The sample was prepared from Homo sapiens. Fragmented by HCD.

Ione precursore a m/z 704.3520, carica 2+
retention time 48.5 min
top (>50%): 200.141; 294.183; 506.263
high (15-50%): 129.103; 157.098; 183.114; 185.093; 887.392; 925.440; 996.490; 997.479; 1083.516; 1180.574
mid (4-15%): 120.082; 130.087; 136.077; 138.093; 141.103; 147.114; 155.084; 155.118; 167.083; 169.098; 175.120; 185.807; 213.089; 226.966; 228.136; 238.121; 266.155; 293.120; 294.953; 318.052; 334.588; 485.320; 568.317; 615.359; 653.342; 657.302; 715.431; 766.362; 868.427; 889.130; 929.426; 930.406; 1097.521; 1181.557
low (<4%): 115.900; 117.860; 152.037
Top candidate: NLPSAGSQFPDFK
P(correct): 0.99
Alternatives: none close
PTMs: none
Bond coverage: 9 of 12
Protein: Zinc finger imprinted 2 (ZIM2, Q9NZV7)
Location: 152-164
Neutral mass: 1406.689 Da
Peak labels:
immonium F: 120.082
y1-H2O: 129.103
y1-NH3: 130.087
y1: 147.114
internal PS-CO: 157.098
internal PS-H2O: 167.083
internal PS: 185.093
a2: 200.141
internal PD: 213.089
b2: 228.136
y2: 294.183
y4: 506.263
y5: 653.342
y7: 868.427
y8: 925.440
y9: 996.490
y10: 1083.516
y11: 1180.574